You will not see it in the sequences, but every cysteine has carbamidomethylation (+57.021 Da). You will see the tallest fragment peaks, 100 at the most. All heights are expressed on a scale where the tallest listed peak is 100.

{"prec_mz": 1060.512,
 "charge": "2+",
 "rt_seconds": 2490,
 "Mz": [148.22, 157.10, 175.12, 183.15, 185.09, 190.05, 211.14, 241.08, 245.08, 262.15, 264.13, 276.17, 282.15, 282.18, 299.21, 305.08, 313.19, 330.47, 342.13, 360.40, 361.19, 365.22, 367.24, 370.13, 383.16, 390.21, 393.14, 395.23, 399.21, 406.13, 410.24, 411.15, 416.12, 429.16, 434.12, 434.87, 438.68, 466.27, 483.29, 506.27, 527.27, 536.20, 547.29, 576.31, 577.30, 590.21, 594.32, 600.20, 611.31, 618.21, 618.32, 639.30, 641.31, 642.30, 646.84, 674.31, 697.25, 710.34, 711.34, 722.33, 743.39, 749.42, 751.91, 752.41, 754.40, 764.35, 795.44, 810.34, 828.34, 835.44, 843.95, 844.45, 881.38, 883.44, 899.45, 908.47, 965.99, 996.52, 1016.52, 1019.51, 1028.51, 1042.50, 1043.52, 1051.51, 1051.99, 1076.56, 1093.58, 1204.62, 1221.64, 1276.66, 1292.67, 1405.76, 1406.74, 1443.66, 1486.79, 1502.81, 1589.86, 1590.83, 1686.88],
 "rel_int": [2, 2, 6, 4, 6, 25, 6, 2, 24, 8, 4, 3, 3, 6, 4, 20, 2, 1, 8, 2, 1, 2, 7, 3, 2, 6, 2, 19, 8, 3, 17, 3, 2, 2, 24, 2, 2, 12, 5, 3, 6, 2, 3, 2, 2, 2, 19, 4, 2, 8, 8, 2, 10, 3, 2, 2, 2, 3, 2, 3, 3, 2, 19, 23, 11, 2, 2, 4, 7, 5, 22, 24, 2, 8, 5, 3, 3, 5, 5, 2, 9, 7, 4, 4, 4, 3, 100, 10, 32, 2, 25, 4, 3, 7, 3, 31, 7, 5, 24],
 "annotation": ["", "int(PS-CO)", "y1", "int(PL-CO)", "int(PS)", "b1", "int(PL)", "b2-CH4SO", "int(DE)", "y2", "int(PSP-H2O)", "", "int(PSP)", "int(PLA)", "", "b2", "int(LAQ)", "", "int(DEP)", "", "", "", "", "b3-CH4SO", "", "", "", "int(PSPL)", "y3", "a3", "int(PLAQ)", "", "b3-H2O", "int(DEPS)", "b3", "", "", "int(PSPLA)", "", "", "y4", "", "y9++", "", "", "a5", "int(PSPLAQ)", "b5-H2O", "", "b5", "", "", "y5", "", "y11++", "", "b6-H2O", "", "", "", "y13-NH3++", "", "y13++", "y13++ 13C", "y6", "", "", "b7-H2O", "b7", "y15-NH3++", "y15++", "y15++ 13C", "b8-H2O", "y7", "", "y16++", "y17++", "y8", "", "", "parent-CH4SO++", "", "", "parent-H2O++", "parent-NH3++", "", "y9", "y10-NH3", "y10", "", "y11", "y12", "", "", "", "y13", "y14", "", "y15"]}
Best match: [Acetyl]-M[Oxidation]DEPSPLAQPLELNQHSR (prob. 99%)
PTMs: acetylation on the N-terminus and oxidation on M1
Monoisotopic mass: 2119.0004 Da
Intensity explained: 84%
Bond coverage: 17 of 17
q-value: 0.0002
Species: Homo sapiens
Measured neutral mass: 2119.009 Da
Residues whose order the peaks leave open: none

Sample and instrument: Origin (species): Homo sapiens. Conditions of this sample: treatment: bait: biotinylated LINC00955 RNA probe. Protease used: trypsin. Instrument = Q Exactive HF; fragmentation = HCD.